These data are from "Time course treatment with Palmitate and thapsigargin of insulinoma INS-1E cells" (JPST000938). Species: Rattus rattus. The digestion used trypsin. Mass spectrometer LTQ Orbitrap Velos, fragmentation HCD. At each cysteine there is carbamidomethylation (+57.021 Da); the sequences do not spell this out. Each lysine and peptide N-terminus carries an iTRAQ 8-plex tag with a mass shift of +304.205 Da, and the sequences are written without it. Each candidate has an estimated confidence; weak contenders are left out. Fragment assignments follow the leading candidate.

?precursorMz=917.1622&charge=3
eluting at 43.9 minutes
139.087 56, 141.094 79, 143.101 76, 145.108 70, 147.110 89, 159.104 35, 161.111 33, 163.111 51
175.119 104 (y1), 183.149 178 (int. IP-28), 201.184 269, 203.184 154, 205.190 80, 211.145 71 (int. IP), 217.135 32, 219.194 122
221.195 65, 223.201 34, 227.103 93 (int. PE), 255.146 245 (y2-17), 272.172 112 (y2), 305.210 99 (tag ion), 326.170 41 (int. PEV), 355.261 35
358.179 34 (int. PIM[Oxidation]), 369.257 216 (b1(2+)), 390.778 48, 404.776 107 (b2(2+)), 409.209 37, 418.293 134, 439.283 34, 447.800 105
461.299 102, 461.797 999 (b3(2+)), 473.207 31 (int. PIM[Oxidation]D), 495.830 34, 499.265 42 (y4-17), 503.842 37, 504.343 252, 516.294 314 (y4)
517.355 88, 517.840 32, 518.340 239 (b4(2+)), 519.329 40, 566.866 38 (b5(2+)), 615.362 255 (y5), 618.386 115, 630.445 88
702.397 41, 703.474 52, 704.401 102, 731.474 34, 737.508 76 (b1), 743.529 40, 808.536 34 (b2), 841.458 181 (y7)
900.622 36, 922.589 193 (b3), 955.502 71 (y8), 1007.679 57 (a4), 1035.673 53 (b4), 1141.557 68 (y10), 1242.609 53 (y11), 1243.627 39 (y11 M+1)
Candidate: KANIPIM[Oxidation]DTGENPEVPFPR
Confidence in the match: confident, 99%
Formula: C108[13C]14H197N31[15N]2O36S; Monoisotopic mass: 2748.4730 Da; Error: -3.0 ppm; Bond coverage: 13 of 18; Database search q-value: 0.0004; Neutral mass: 2748.465 Da